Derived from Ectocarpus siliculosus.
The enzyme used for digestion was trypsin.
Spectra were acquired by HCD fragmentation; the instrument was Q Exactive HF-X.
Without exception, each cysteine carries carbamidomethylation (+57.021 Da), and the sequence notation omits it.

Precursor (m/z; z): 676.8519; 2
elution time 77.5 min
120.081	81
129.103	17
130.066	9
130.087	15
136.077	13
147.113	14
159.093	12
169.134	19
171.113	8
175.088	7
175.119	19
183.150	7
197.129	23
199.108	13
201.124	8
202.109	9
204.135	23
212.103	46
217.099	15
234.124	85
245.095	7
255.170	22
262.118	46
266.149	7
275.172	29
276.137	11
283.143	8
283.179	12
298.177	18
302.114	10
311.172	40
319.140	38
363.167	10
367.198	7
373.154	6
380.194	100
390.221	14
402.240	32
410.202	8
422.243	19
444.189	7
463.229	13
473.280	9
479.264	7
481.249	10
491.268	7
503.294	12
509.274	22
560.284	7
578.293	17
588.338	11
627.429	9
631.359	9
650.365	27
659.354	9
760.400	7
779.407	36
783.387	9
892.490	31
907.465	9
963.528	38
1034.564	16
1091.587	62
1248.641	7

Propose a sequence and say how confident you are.
NFGAALEFITNR
Estimated probability: 99%

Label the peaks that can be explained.
120.081: imm(F)
175.119: y1
234.124: a2
245.095: b2-NH3
262.118: b2
276.137: internal-FGA
302.114: b3-NH3
319.140: b3
373.154: b4-NH3
444.189: b5-NH3
503.294: y4
509.274: y9-NH3²⁺
650.365: y5
779.407: y6
892.490: y7
963.528: y8
1034.564: y9
1091.587: y10

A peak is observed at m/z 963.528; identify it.
m/z: 963.528 | Ion: y8 | Description: the last 8 residues (ALEFITNR), charge 1+

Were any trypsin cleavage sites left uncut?
The peptide contains none.